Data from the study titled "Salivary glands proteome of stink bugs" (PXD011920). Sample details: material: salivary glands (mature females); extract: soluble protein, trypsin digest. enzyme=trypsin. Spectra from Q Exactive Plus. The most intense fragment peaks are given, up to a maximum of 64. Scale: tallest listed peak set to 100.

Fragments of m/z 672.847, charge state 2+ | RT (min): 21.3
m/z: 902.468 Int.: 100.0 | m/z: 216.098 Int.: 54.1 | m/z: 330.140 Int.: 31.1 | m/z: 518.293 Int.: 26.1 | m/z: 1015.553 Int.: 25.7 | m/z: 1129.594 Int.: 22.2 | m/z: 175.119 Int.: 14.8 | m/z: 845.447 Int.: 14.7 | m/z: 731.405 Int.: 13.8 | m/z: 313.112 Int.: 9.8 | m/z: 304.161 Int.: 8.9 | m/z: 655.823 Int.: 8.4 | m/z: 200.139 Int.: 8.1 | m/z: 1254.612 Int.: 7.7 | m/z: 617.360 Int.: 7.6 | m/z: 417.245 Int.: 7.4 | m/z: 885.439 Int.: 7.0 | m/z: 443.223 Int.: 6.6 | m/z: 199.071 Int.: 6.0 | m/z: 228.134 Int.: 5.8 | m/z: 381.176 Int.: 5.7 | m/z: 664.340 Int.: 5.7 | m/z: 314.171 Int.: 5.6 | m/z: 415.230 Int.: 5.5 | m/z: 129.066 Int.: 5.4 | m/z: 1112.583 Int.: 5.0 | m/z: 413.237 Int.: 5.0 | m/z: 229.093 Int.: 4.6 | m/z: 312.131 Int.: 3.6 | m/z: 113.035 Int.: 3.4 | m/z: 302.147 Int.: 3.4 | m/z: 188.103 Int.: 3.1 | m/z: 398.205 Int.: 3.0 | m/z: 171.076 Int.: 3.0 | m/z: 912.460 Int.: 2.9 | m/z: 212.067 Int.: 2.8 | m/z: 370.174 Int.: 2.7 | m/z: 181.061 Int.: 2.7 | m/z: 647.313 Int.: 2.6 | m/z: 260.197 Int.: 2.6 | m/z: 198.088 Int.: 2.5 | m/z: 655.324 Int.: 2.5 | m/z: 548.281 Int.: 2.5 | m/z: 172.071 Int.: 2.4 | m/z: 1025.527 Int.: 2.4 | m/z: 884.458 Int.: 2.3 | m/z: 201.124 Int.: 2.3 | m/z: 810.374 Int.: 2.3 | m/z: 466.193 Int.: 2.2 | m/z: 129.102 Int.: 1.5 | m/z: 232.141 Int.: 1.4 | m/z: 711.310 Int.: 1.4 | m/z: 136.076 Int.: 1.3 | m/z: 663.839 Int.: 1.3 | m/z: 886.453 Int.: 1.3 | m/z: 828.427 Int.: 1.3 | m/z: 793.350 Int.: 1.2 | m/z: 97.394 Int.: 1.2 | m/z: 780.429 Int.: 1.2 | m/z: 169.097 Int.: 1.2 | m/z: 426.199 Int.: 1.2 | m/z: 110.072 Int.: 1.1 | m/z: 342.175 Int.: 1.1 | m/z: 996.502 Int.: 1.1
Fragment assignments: 172.071 is internal GN, 175.119 is y1, 188.103 is a2, 198.088 is b2-H2O, 199.071 is b2-NH3, 200.139 is internal NL-CO, 201.124 is internal VT, 216.098 is b2, 228.134 is internal NL, 229.093 is internal NN, 302.147 is a3, 304.161 is y2, 312.131 is b3-H2O, 313.112 is b3-NH3, 330.140 is b3, 342.175 is internal NNL, 415.230 is a4, 417.245 is y3, 426.199 is b4-NH3, 443.223 is b4, 518.293 is y4, 617.360 is y5, 663.839 is prec-H2O^2, 711.310 is b7-NH3, 731.405 is y6, 810.374 is b8-NH3, 828.427 is y7-NH3, 845.447 is y7, 884.458 is y8-H2O, 885.439 is y8-NH3, 902.468 is y8, 1015.553 is y9, 1129.594 is y10
Sequences that fit:
1. TNNLGNNVTLER, 0.99
Elemental formula: C54H93N19O21
Share of listed intensity explained: 81%
Bond coverage: 10 of 11
Order taken from the database: T1-N2